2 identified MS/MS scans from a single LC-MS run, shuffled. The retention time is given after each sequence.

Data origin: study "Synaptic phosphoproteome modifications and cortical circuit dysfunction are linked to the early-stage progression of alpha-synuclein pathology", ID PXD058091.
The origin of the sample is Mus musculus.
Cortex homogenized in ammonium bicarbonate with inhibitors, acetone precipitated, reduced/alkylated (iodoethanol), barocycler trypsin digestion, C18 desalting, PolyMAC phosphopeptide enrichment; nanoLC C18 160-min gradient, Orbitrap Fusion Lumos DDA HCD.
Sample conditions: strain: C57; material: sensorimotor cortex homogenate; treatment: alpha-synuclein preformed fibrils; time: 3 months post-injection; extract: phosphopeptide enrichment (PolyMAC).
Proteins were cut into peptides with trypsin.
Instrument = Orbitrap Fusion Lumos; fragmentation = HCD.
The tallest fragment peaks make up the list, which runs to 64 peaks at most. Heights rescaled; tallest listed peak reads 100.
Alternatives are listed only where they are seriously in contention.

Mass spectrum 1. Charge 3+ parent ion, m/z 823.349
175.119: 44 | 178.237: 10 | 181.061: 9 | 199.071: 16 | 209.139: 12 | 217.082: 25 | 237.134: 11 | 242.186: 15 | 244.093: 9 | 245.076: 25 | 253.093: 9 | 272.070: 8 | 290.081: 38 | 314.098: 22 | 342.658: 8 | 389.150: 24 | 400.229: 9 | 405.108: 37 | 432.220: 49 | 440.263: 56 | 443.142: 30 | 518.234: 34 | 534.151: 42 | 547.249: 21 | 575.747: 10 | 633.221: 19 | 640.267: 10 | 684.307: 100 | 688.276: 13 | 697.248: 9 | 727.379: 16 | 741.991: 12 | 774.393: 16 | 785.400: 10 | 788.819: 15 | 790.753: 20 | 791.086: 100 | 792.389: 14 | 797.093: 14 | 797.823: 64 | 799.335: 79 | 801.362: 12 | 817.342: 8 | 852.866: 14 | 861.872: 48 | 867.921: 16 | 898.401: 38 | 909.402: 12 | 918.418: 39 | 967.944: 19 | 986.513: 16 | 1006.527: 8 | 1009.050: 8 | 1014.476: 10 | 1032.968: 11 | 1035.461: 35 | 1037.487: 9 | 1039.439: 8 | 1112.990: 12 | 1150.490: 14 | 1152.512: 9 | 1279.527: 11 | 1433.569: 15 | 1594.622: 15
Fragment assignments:
y1 +R 175.119
y3 +QE 432.220
y4 +D 547.249
y5 +H 684.307
y5^2+ 342.658
y6 +D 799.335
y7 +V 898.401
y8 +H 1035.461
y8^2+ 518.234
y9 +D 1150.490
y9^2+ 575.747
y10 +E 1279.527
y10^2+ 640.267
y13 +GEE 1594.622
y13^2+ 797.823
y14^2+ +K 861.872
y15^2+ +L 918.418
y16^2+ +V 967.944
y18^3+ +C(cam)E 741.991
b2 +DE 245.076
b3 +C(cam) 405.108
b4 +E 534.151
b5 +V 633.221
b12 1433.569
y13-H2O^2+ 788.819
y14-H2O^2+ 852.866
y15-H2O^2+ 909.402
a2 217.082
precursor-H2O^3+ 817.342
internal-HV-CO 209.139
internal-HV 237.134
internal-LK 242.186
internal-DQ 244.093
internal-DH 253.093
internal-EC(cam)-H2O 272.070
internal-EC(cam) 290.081
internal-C(cam)EV 389.150
Top hit: DEC(cam)EVLKGEEEDHVDHDQER, probability 99%
Elution time: 23.7 minutes

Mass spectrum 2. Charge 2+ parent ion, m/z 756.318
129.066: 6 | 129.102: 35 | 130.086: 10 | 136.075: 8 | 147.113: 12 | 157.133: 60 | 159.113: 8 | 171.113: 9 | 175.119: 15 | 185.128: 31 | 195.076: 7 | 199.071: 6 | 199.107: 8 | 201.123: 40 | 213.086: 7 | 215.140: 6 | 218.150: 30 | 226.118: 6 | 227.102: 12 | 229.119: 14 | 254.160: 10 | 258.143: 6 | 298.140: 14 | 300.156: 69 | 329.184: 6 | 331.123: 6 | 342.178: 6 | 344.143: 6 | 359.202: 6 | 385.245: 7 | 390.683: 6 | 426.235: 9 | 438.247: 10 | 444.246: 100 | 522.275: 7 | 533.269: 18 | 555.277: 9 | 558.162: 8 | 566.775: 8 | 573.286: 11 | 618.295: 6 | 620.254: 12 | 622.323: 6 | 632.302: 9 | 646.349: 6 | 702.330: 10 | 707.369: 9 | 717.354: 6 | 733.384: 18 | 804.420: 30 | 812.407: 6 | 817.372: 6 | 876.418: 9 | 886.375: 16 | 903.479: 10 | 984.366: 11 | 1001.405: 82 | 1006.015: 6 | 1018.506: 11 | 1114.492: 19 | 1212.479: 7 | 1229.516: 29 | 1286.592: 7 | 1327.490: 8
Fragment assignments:
y1 +K 147.113
y2 +A 218.150
y4 +PE 444.246
y5 +E 573.286
y6 +E 702.330
y8 +S(ph)D 984.366
y10 +ID 1212.479
y11 +D 1327.490
b2 +AL 185.128
b3 +D 300.156
y1-H2O 129.102
y1-NH3 130.086
y2-NH3 201.123
y3-H2O 329.184
y4-H2O 426.235
y5-H2O 555.277
y8-H3PO4 886.375
y9-H3PO4 1001.405
y10-H3PO4 1114.492
y11-H3PO4 1229.516
a2 157.133
internal-EP-CO 199.107
internal-EP 227.102
internal-LD 229.119
internal-PEA 298.140
internal-DID 344.143
Top hit: ALDIDS(ph)DEEPEAK, probability 90%
Elution time: 34.5 minutes